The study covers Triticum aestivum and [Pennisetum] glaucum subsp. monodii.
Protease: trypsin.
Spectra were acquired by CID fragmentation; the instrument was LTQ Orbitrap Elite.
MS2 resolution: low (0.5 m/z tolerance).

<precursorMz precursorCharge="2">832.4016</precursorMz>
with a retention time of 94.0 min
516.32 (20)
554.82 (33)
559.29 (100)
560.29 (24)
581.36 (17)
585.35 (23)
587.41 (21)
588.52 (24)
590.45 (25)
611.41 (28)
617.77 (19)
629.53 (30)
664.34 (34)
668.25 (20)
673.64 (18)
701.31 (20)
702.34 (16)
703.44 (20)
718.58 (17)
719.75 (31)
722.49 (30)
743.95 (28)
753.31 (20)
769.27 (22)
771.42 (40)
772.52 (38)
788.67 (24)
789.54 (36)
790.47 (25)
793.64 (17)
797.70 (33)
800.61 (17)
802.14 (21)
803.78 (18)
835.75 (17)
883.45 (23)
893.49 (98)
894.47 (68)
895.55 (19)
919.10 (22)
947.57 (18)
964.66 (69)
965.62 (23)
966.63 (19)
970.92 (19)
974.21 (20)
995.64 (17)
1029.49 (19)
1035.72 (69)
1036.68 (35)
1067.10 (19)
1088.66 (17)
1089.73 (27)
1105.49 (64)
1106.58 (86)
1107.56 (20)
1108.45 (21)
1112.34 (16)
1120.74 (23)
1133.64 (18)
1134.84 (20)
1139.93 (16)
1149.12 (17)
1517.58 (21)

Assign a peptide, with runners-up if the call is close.
DLTDAIAAGNYPEWK
Reliability: 99%

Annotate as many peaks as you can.
b5 = 516.32, y4 = 559.29, y4 isotope = 560.29, b6-H2O = 611.41, b6 = 629.53, y12^2 = 668.25, y13^2 = 718.58, y5 = 722.49, b8 = 771.42, y7 = 893.49, y7 isotope = 894.47, y8-NH3 = 947.57, y8 = 964.66, y8 isotope = 965.62, y9 = 1035.72, y9 isotope = 1036.68, b11-NH3 = 1088.66, b11 = 1105.49

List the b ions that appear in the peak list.
b5, b6, b8 and b11.

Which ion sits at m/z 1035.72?
For m/z 1035.72, the assignment is y9: the last 9 residues (AAGNYPEWK), charge 1+.

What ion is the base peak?
That's y4 at m/z 559.29, in other words the last 4 residues (PEWK), charge 1+.

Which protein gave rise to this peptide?
Catalase (Cat3-A1, A0A0H4MC38, Triticum aestivum), residues 254 to 268 (shared; other genes: 4).